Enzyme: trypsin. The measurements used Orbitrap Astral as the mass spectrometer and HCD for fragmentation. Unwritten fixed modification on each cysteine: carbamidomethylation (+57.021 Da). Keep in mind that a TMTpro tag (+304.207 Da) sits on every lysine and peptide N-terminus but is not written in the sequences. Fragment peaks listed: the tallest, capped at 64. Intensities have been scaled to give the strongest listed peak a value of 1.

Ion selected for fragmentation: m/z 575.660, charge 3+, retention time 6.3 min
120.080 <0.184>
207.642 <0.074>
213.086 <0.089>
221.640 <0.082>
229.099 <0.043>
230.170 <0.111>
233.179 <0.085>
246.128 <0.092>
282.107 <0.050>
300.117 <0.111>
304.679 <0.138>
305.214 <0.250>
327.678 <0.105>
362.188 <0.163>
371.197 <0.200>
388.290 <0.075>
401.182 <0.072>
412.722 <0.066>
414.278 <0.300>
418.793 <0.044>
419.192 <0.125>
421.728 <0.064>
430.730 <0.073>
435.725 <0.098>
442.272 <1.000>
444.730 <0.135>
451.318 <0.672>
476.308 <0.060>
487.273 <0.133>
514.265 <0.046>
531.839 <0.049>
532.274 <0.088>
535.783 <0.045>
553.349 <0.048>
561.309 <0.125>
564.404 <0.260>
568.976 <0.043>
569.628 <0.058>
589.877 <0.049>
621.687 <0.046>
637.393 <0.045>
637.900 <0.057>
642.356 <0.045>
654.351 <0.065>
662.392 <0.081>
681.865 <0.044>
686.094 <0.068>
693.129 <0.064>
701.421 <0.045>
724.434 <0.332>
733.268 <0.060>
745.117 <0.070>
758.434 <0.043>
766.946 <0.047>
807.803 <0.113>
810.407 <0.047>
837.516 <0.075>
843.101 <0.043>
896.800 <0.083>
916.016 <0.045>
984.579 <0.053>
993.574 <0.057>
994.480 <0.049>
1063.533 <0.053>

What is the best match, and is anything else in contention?
HPN(+0.98)SFICLK [95%]

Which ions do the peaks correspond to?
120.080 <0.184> [imm F]
207.642 <0.074> [?]
213.086 <0.089> [internal-PN(+0.98)]
221.640 <0.082> [b1++]
229.099 <0.043> [?]
230.170 <0.111> [?]
233.179 <0.085> [?]
246.128 <0.092> [?]
282.107 <0.050> [internal-PN(+0.98)S-H2O]
300.117 <0.111> [internal-PN(+0.98)S]
304.679 <0.138> [?]
305.214 <0.250> [whole tag]
327.678 <0.105> [b3++]
362.188 <0.163> [b4-H2O++]
371.197 <0.200> [b4++]
388.290 <0.075> [?]
401.182 <0.072> [?]
412.722 <0.066> [?]
414.278 <0.300> [a1]
418.793 <0.044> [?]
419.192 <0.125> [?]
421.728 <0.064> [?]
430.730 <0.073> [?]
435.725 <0.098> [b5-H2O++]
442.272 <1.000> [b1]
444.730 <0.135> [b5++]
451.318 <0.672> [y1]
476.308 <0.060> [?]
487.273 <0.133> [?]
514.265 <0.046> [?]
531.839 <0.049> [?]
532.274 <0.088> [?]
535.783 <0.045> [?]
553.349 <0.048> [?]
561.309 <0.125> [?]
564.404 <0.260> [y2]
568.976 <0.043> [?]
569.628 <0.058> [?]
589.877 <0.049> [?]
621.687 <0.046> [?]
637.393 <0.045> [?]
637.900 <0.057> [?]
642.356 <0.045> [y8++]
654.351 <0.065> [b3]
662.392 <0.081> [?]
681.865 <0.044> [?]
686.094 <0.068> [?]
693.129 <0.064> [?]
701.421 <0.045> [?]
724.434 <0.332> [y3]
733.268 <0.060> [?]
745.117 <0.070> [?]
758.434 <0.043> [?]
766.946 <0.047> [?]
807.803 <0.113> [?]
810.407 <0.047> [?]
837.516 <0.075> [y4]
843.101 <0.043> [?]
896.800 <0.083> [?]
916.016 <0.045> [?]
984.579 <0.053> [y5]
993.574 <0.057> [?]
994.480 <0.049> [?]
1063.533 <0.053> [?]

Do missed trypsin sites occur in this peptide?
None present.

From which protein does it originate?
Mimecan (OGN, P20774), residues 282 to 290.

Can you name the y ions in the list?
y1, y2, y3, y4, y5 and y8.